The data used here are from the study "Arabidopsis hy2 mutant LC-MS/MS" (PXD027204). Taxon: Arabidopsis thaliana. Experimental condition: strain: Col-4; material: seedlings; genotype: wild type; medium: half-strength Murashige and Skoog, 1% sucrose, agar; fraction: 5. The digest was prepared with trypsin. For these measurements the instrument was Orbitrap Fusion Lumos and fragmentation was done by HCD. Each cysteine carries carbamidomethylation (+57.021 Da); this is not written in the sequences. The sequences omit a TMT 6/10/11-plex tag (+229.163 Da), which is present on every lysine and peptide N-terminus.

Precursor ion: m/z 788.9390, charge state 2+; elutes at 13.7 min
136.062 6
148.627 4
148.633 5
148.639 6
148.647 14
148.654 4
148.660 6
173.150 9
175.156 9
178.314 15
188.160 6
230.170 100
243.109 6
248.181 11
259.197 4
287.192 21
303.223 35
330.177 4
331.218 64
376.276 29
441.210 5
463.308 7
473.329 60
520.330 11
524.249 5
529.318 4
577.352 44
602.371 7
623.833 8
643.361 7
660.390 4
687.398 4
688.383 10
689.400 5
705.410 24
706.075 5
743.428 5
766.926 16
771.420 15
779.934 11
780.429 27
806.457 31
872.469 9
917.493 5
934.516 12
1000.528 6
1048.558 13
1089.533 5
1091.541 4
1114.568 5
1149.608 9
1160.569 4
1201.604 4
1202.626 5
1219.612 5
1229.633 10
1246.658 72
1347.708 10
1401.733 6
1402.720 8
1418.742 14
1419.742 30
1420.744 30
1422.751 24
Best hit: TPTNQTQGGSK
ID confidence: 0.99
Mods: only the fixed ones | Formula: C60[13C]8H115N17[15N]2O23 | Precursor error: +0.8 ppm | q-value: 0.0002 | Neutral mass: 1575.863 Da | Order taken from the database: none
Peak assignments: 376.276 y1; 463.308 y2; 520.330 y3; 577.352 y4; 705.410 y5; 806.457 y6; 934.516 y7; 1048.558 y8; 1149.608 y9; 1246.658 y10; 623.833 y10++; 331.218 b1; 529.318 b3; 643.361 b4; 771.420 b5; 872.469 b6; 1000.528 b7; 1114.568 b9; 1201.604 b10; 687.398 y5-H2O; 688.383 y5-NH3; 917.493 y7-NH3; 1229.633 y10-NH3; 303.223 a1; 743.428 a5; 779.934 p-H2O++; 780.429 p-NH3++; 243.109 int(NQ); 441.210 int(PTNQ); 230.170 cleaved tag